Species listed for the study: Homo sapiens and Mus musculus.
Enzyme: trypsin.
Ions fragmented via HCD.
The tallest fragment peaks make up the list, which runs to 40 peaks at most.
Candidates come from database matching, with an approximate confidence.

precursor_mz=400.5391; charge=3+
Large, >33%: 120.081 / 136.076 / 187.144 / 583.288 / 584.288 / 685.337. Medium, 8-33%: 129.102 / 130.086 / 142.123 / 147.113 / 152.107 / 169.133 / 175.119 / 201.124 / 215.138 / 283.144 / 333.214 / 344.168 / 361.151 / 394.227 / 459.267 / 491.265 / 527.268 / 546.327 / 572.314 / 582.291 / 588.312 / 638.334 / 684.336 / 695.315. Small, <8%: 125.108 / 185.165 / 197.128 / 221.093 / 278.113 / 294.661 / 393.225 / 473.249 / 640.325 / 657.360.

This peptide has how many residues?
The peptide is 11 residues long.

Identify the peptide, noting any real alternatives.
YGGTFQNVSVK - near certain, 99%

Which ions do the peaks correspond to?
120.081 (Imm-F), 129.102 (y1-18), 130.086 (y1-17), 136.076 (Imm-Y), 147.113 (y1), 221.093 (b2), 278.113 (b3), 333.214 (y3), 361.151 (b4-18), 546.327 (y5), 657.360 (y6-17)

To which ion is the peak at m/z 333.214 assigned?
m/z 333.214 = y3; the last 3 residues (SVK), charge 1+.

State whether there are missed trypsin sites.
No.

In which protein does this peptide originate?
AP-2 complex subunit alpha-2 (Ap2a2, P17427, Mus musculus), residues 807 to 817.